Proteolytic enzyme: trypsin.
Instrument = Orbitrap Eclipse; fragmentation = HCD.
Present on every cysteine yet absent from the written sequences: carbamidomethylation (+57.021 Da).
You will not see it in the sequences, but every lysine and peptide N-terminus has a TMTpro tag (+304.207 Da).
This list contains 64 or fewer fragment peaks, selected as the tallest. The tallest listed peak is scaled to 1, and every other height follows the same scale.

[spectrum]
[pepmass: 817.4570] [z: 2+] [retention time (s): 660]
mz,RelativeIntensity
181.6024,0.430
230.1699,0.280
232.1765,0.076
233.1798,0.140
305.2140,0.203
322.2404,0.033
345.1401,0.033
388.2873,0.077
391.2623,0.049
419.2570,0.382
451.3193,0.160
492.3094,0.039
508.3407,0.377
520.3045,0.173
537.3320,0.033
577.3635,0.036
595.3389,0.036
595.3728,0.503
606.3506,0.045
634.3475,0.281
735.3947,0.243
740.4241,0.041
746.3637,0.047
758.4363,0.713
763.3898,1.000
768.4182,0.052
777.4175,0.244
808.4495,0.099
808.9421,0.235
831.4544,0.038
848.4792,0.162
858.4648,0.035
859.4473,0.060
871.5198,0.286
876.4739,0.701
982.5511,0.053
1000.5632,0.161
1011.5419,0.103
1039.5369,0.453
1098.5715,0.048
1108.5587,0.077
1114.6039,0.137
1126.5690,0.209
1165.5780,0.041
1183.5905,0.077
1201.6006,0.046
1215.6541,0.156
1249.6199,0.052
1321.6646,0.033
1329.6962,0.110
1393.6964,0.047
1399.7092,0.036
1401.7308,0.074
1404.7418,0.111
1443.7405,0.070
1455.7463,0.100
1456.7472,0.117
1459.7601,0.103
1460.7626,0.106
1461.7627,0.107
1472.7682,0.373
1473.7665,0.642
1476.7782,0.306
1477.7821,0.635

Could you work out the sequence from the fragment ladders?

The precursor appears at m/z 817.4570 with charge 2+; its neutral mass is 1632.899 Da.

The y series goes from the C-terminus, and its starting value is water plus a proton (19.018):
y1 451.3193: +432.3015 = K(+304.21)
y2 508.3407: +57.0214 = G
y3 595.3728: +87.0321 = S
y4 758.4363: +163.0635 = Y
y5 871.5198: +113.0835 = L/I
y6 1000.5632: +129.0434 = E
y7 1114.6039: +114.0407 = N
y8 1215.6541: +101.0502 = T
Last y ion to whole peptide (MH+): 418.25 = N with the terminal +304.21

Start at 1.007 (a proton) and follow the b series from the N-terminus:
b1 419.2570: +418.2497 = N with the terminal +304.21
b2 520.3045: +101.0475 = T
b3 634.3475: +114.0430 = N
b4 763.3898: +129.0423 = E
b5 876.4739: +113.0841 = L/I
b6 1039.5369: +163.0630 = Y
b7 1126.5690: +87.0321 = S
b8 1183.5905: +57.0215 = G
Step from the final b ion to the whole peptide (MH+ - H2O): 432.31 = K(+304.21)

The matched peptide is NTNEIYSGK, calculated mass 1632.897 Da. Note that the steps do not separate L from I.

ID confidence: 99%
Explained peaks: 305.2140 = intact tag; 345.1401 = internal TNE; 391.2623 = a1+; 419.2570 = b1+; 451.3193 = y1+; 492.3094 = a2+; 508.3407 = y2+; 520.3045 = b2+; 577.3635 = y3-H2O+; 595.3728 = y3+; 606.3506 = a3+; 634.3475 = b3+; 735.3947 = a4+; 740.4241 = y4-H2O+; 746.3637 = b4-NH3+; 758.4363 = y4+; 763.3898 = b4+; 808.4495 = p-H2O++; 808.9421 = p-NH3++; 848.4792 = a5+; 858.4648 = b5-H2O+; 859.4473 = b5-NH3+; 871.5198 = y5+; 876.4739 = b5+; 982.5511 = y6-H2O+; 1000.5632 = y6+; 1011.5419 = a6+; 1039.5369 = b6+; 1098.5715 = a7+; 1108.5587 = b7-H2O+; 1114.6039 = y7+; 1126.5690 = b7+; 1165.5780 = b8-H2O+; 1183.5905 = b8+; 1215.6541 = y8+